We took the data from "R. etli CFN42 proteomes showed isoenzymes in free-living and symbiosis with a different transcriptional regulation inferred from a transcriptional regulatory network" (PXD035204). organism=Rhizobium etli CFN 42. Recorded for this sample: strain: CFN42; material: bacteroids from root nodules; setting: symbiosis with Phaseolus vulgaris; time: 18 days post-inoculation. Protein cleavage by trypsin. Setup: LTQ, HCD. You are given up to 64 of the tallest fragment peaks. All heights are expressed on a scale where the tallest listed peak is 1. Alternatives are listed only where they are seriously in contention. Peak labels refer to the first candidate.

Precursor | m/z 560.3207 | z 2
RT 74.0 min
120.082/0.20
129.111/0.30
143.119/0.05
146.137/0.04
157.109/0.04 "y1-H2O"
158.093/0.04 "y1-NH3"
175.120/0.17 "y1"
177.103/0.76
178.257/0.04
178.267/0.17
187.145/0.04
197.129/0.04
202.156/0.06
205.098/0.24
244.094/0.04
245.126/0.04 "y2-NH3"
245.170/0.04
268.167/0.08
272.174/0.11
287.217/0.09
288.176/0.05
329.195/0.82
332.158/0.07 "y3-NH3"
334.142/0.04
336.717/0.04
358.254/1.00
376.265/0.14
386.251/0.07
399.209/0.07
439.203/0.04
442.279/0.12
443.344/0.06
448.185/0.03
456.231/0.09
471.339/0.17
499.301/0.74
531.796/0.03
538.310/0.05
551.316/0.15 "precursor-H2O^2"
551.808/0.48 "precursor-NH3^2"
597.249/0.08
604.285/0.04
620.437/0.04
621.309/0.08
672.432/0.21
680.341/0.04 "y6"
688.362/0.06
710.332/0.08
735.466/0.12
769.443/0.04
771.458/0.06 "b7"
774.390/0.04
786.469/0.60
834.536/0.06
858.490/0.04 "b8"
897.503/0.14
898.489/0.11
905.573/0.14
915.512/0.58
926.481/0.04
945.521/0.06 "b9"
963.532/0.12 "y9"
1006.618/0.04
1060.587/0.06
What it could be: {"RGLLTMVSSR": "99%"}
Calculated mass: 1118.6230 Da
Mass error: +3.4 ppm
Matched intensity: 13%
Bond coverage: 5 of 9
Source protein: Small ribosomal subunit protein uS15 (rpsO, Q2KDZ9)
Location: 54-63
Species: Rhizobium etli
Measured neutral mass: 1118.627 Da